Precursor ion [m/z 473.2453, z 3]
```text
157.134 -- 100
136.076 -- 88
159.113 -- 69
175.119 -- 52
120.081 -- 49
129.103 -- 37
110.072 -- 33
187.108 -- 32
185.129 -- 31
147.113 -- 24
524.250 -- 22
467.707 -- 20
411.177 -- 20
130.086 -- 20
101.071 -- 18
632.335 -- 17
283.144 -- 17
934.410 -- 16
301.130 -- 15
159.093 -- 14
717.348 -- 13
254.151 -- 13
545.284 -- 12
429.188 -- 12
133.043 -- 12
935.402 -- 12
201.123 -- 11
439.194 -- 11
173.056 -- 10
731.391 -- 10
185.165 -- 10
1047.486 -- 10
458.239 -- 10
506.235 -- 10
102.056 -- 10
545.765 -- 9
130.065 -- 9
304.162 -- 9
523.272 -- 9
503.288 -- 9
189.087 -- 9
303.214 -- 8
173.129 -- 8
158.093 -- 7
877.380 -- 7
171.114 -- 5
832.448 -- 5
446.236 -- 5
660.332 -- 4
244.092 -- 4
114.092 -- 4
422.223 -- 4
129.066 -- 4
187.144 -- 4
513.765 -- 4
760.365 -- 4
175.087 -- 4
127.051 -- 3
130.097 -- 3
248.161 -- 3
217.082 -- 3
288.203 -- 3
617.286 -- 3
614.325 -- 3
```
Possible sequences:
* ALSVLGC[Carbamidomethyl]GHTSSTK: 0.99
Protein's organism: Mus musculus | Measured neutral mass: 1416.714 Da | Stretches of unproven order: A1-L2, S3-V4
Labelled peaks: {"110.072": "imm H", "129.103": "y1-H2O", "130.086": "y1-NH3", "133.043": "imm C(cam)", "147.113": "y1", "157.134": "a2", "159.093": "y3-H2O^2+", "185.129": "b2", "248.161": "y2", "254.151": "b3-H2O", "422.223": "y4", "439.194": "y8^2+", "467.707": "y9^2+", "523.272": "y5", "524.250": "y10^2+", "660.332": "y6", "717.348": "y7", "877.380": "y8", "934.410": "y9", "1047.486": "y10"}

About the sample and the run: Sample from Mus musculus. The study asks how glucose availability shapes the cargo of extracellular vesicles released by gastric cancer cells. GAN-KP mouse gastric cancer cells were cultured in normal glucose, high glucose or long-term high glucose (a model of chronic diabetes), and EVs from the conditioned media were profiled by proteomics and transcriptomics. EVs isolated from conditioned media of GAN-KP cells; proteins analysed by LC-MS/MS on a Q Exactive and searched against SwissProt Mus musculus. The sample: strain: GAN-KP gastric cancer cells; material: extracellular vesicles from conditioned medium. Digestion enzyme: trypsin. Tandem mass spectra were obtained on Q Exactive.